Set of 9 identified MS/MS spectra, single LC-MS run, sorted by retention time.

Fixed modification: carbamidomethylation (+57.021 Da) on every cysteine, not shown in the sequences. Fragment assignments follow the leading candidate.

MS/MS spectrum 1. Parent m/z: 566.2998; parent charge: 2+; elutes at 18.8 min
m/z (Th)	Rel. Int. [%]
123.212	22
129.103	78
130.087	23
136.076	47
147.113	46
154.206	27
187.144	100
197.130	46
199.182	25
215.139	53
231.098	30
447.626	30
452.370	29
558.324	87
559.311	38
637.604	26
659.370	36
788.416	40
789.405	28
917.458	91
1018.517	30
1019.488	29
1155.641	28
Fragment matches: 147.113 [y1 +K] | 558.324 [y5] | 659.370 [y6 +T] | 788.416 [y7 +E] | 917.458 [y8 +E] | 215.139 [b2 +LT] | 129.103 [y1-H2O] | 130.087 [y1-NH3] | 197.130 [b2-H2O] | 187.144 [a2] | 231.098 [TE internal]
Hits: {"LTEETPNSLK": "high"}
Theoretical neutral mass: 1130.5819 Da | Bonds covered: 5 of 9 | Observed mass: 1130.585 Da | Stretches of unproven order: L1-T2, P6-L9

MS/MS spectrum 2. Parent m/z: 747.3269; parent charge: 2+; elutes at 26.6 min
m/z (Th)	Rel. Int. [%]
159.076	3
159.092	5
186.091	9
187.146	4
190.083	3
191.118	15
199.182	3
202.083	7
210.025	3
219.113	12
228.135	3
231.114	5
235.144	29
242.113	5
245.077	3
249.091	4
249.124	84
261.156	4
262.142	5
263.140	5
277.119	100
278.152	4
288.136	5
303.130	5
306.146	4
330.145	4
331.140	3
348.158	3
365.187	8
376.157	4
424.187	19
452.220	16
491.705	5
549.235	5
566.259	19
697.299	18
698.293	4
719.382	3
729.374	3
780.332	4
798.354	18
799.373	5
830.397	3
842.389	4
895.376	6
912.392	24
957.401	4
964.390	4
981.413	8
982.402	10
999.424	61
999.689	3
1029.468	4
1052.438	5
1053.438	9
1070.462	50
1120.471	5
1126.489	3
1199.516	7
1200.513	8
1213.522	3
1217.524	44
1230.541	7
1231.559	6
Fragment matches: 278.152 [y2 +MK] | 365.187 [y3 +S] | 452.220 [y4 +S] | 566.259 [y5 +N] | 697.299 [y6 +M] | 798.354 [y7 +T] | 912.392 [y8 +N] | 999.424 [y9 +S] | 1070.462 [y10 +A] | 1217.524 [y11 +F] | 277.119 [b2 +FE] | 424.187 [b3 +F] | 348.158 [y3-NH3] | 549.235 [y5-NH3] | 895.376 [y8-NH3] | 981.413 [y9-H2O] | 982.402 [y9-NH3] | 491.705 [y9-NH3++] | 1052.438 [y10-H2O] | 1053.438 [y10-NH3] | 1199.516 [y11-H2O] | 1200.513 [y11-NH3] | 780.332 [b7-NH3] | 249.124 [a2] | 159.076 [AS internal] | 191.118 [FA-CO internal] | 202.083 [SN internal] | 219.113 [FA internal] | 288.136 [FAS-H2O internal] | 303.130 [SNT internal] | 306.146 [FAS internal]
Hits: {"FEFASNTMNSSMK": "high"}
Theoretical neutral mass: 1492.6327 Da | Bonds covered: 10 of 12 | Observed mass: 1492.639 Da | Stretches of unproven order: F1-E2, M12-K13

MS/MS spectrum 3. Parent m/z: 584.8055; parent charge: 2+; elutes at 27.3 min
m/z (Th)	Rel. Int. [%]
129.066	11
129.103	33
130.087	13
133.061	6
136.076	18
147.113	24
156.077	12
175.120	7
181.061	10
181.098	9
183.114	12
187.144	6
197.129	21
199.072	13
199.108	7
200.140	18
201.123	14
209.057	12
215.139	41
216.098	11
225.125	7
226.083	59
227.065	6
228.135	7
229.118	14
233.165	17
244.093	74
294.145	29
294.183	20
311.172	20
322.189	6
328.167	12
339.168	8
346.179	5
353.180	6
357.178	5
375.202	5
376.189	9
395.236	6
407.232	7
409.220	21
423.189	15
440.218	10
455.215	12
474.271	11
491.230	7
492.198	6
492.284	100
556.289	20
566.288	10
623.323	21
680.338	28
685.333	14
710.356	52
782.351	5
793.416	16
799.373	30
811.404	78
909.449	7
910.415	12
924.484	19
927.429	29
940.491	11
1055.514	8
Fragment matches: 147.113 [y1 +K] | 566.288 [y4 +YQQ] | 680.338 [y5 +N] | 793.416 [y6 +I] | 940.491 [y7 +F] | 1055.514 [y8 +D] | 229.118 [b2 +LD] | 376.189 [b3 +F] | 129.103 [y1-H2O] | 130.087 [y1-NH3] | 201.123 [a2] | 136.076 [imm. Y]
Hits: {"LDFINYQQK": "fairly high"}
Theoretical neutral mass: 1167.5924 Da | Bonds covered: 6 of 8 | Observed mass: 1167.596 Da | Stretches of unproven order: Y6-Q8

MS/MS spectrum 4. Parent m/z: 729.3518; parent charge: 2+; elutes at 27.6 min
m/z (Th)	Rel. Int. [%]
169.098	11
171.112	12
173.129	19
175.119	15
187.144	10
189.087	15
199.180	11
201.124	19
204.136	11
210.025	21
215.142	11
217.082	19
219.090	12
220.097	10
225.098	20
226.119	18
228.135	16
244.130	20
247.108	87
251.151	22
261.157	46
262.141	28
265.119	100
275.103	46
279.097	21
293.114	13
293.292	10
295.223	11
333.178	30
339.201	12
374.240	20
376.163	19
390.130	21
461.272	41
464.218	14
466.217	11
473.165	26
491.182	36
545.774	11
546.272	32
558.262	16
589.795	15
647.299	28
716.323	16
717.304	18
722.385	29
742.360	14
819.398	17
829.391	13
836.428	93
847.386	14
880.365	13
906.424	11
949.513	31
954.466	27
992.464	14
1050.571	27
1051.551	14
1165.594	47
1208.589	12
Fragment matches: 261.157 [y2 +NK] | 374.240 [y3 +L] | 461.272 [y4 +S] | 722.385 [y6 +NF] | 836.428 [y7 +N] | 949.513 [y8 +I] | 1165.594 [y10 +DT] | 293.114 [b2 +EY] | 244.130 [y2-NH3] | 819.398 [y7-NH3] | 275.103 [b2-H2O] | 390.130 [b3-H2O] | 491.182 [b4-H2O] | 265.119 [a2] | 173.129 [SL-CO internal] | 187.144 [TI-CO internal] | 189.087 [DT-CO internal] | 201.124 [SL internal] | 215.142 [TI internal] | 217.082 [DT internal] | 228.135 [IN internal] | 279.097 [YD internal] | 376.163 [NNF internal]
Hits: {"EYDTINNFSLNK": "high"}
Theoretical neutral mass: 1456.6834 Da | Bonds covered: 7 of 11 | Observed mass: 1456.689 Da | Stretches of unproven order: E1-Y2, D3-T4, N7-F8, N11-K12

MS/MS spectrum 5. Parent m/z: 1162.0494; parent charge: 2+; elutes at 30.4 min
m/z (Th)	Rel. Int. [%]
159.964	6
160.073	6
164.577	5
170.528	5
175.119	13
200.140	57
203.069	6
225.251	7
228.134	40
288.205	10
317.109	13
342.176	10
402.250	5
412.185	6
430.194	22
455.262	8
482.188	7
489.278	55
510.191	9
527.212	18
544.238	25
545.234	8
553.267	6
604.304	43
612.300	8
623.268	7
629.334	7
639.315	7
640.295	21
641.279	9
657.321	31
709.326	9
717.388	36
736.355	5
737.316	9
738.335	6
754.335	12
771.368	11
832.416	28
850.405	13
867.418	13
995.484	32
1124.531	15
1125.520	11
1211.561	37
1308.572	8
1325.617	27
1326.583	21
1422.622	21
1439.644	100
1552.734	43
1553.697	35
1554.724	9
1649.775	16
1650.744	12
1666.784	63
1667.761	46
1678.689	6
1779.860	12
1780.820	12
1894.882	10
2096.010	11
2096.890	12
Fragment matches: 175.119 [y1 +R] | 288.205 [y2 +I] | 402.250 [y3 +N] | 489.278 [y4 +S] | 604.304 [y5 +D] | 717.388 [y6 +I] | 832.416 [y7 +D] | 995.484 [y8 +Y] | 1124.531 [y9 +E] | 1211.561 [y10 +S] | 1325.617 [y11 +N] | 1439.644 [y12 +N] | 1552.734 [y13 +I] | 1666.784 [y14 +N] | 1779.860 [y15 +L] | 228.134 [b2 +NI] | 430.194 [b4 +SD] | 544.238 [b5 +N] | 657.321 [b6 +L] | 771.368 [b7 +N] | 1308.572 [y11-NH3] | 1422.622 [y12-NH3] | 412.185 [b4-H2O] | 527.212 [b5-NH3] | 639.315 [b6-H2O] | 640.295 [b6-NH3] | 754.335 [b7-NH3] | 867.418 [b8-NH3] | 200.140 [a2] | 203.069 [SD internal] | 317.109 [SDN internal] | 342.176 [NLN internal] | 455.262 [NLNI internal]
Hits: {"NISDNLNINNSEYDIDSNIR": "high"}
Theoretical neutral mass: 2322.0724 Da | Bonds covered: 17 of 19 | Observed mass: 2322.084 Da | Stretches of unproven order: N1-I2, S3-D4

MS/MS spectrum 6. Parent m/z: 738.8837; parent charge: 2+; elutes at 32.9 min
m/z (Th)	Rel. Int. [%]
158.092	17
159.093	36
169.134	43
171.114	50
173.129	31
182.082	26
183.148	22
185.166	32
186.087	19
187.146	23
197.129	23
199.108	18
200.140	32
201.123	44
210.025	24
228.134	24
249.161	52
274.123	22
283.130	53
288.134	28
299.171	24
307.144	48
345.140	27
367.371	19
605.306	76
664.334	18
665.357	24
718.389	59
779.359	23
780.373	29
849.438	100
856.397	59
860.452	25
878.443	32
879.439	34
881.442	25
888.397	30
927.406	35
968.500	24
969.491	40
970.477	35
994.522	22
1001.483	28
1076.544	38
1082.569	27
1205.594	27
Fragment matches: 307.144 [y2 +CK] | 605.306 [y5 +GQL] | 718.389 [y6 +L] | 849.438 [y7 +M] | 1076.544 [y9 +NI] | 1205.594 [y10 +E] | 171.114 [b2 +GI] | 299.171 [LGQ internal] | 345.140 [TEN internal]
Hits: {"GITENIMLGQLCK": "high"}
Theoretical neutral mass: 1475.7476 Da | Bonds covered: 7 of 12 | Observed mass: 1475.753 Da | Stretches of unproven order: G1-I2, N5-I6, G9-L11, C12-K13

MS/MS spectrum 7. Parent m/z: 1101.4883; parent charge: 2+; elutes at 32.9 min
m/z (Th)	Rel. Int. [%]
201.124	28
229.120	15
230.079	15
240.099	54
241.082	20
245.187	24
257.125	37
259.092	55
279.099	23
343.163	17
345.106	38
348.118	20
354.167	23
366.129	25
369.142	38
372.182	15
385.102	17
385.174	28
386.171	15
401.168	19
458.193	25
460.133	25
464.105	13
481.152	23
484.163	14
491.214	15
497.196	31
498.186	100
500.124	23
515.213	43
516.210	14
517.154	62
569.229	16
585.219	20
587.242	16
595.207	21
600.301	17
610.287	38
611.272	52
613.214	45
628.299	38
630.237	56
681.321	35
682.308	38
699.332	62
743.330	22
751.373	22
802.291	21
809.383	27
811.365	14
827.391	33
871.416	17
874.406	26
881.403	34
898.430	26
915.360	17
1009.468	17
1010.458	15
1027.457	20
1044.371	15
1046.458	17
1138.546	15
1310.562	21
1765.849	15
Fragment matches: 245.187 [y2 +LL] | 874.406 [y8] | 1046.458 [y10 +GD] | 257.125 [b2 +QQ] | 386.171 [b3 +E] | 515.213 [b4 +E] | 628.299 [b5 +L] | 699.332 [b6 +A] | 827.391 [b7 +Q] | 898.430 [b8 +A] | 1027.457 [b9 +E] | 743.330 [y7-H2O] | 240.099 [b2-NH3] | 369.142 [b3-NH3] | 497.196 [b4-H2O] | 498.186 [b4-NH3] | 610.287 [b5-H2O] | 611.272 [b5-NH3] | 681.321 [b6-H2O] | 682.308 [b6-NH3] | 809.383 [b7-H2O] | 881.403 [b8-NH3] | 1009.468 [b9-H2O] | 1010.458 [b9-NH3] | 1310.562 [b12-H2O] | 600.301 [a5] | 201.124 [DL-CO internal] | 229.120 [DL internal] | 230.079 [DN internal] | 241.082 [EE-H2O internal] | 259.092 [EE internal] | 343.163 [NDL internal] | 345.106 [DDN internal] | 401.168 [DLGD internal] | 458.193 [QAEE internal] | 460.133 [DDND internal]
Hits: {"QQEELAQAEEGDLGDDNDLL": "high"}
Theoretical neutral mass: 2200.9608 Da | Bonds covered: 11 of 19 | Observed mass: 2200.962 Da | Stretches of unproven order: G11-D12, L13-D18

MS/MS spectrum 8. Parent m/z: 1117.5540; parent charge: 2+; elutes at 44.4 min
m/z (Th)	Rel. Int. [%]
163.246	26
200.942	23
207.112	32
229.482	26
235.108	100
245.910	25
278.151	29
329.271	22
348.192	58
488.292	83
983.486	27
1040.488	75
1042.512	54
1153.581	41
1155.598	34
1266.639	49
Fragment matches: 278.151 [y2 +MK] | 488.292 [y4 +PI] | 983.486 [y8] | 1040.488 [y9 +G] | 1153.581 [y10 +L] | 1266.639 [y11 +L] | 235.108 [b2 +SF] | 348.192 [b3 +L] | 207.112 [a2]
Hits: {"SFLYNDDILLGSCTFPIMK": "fairly high"}
Theoretical neutral mass: 2233.0799 Da | Bonds covered: 8 of 18 | Observed mass: 2233.093 Da | Stretches of unproven order: S1-F2, Y4-I8, S12-F15, P16-I17, M18-K19

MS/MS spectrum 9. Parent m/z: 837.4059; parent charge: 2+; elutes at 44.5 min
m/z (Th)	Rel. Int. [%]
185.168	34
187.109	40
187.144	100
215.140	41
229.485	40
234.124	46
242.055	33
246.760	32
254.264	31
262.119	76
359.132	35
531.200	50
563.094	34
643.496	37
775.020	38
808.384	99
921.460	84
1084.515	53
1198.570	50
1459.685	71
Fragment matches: 808.384 [y6] | 921.460 [y7 +I] | 1084.515 [y8 +Y] | 1198.570 [y9 +N] | 1459.685 [y11 +FN] | 215.140 [b2 +TI] | 187.144 [a2] | 234.124 [FN-CO internal] | 262.119 [FN internal]
Hits: {"TIFNNYIMELMER": "fairly high"}
Theoretical neutral mass: 1672.7953 Da | Bonds covered: 5 of 12 | Observed mass: 1672.797 Da | Stretches of unproven order: T1-I2, F3-N4, M8-R13

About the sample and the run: Experimental condition: organism: Plasmodium falciparum; strain: NF54; extract: streptavidin pull-down of biotinylated proteins; method: nanoLC-MS/MS Orbitrap Exploris 480 DDA positive mode. The proteins underwent trypsin digestion. Fragment ions were generated by HCD.